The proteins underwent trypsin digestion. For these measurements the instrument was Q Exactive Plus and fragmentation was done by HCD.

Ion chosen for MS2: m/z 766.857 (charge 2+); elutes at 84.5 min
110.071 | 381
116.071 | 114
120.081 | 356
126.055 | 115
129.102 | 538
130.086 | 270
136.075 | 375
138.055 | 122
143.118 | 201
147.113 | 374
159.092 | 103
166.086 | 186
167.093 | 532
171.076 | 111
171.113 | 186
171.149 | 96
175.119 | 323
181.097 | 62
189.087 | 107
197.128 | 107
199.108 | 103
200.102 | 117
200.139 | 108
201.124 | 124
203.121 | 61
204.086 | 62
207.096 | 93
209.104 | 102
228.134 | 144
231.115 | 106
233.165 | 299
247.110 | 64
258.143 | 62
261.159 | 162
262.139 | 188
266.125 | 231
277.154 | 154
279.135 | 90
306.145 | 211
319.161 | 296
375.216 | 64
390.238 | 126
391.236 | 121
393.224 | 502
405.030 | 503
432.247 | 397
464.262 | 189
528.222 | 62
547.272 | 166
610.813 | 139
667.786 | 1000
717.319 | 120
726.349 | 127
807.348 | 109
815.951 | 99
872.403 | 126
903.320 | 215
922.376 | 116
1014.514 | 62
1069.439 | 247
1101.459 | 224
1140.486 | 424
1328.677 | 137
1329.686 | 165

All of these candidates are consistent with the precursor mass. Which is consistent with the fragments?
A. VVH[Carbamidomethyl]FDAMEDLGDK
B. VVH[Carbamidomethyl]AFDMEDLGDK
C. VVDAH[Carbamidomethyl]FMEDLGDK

Selected: B, VVH[Carbamidomethyl]AFDMEDLGDK.

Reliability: 90%
Assigned peaks: 110.071: imm H | 120.081: imm F | 129.102: y1-H2O | 130.086: y1-NH3 | 143.118: internal LG-CO | 147.113: y1 | 171.113: internal LG | 171.149: a2 | 262.139: y2 | 266.125: internal H[Carbamidomethyl]A | 319.161: y3 | 375.216: b3-H2O | 393.224: b3 | 432.247: y4 | 464.262: b4 | 528.222: internal H[Carbamidomethyl]AFD | 547.272: y5 | 667.786: y11++ | 717.319: y12++ | 726.349: b6 | 807.348: y7 | 922.376: y8 | 1069.439: y9 | 1101.459: b9 | 1140.486: y10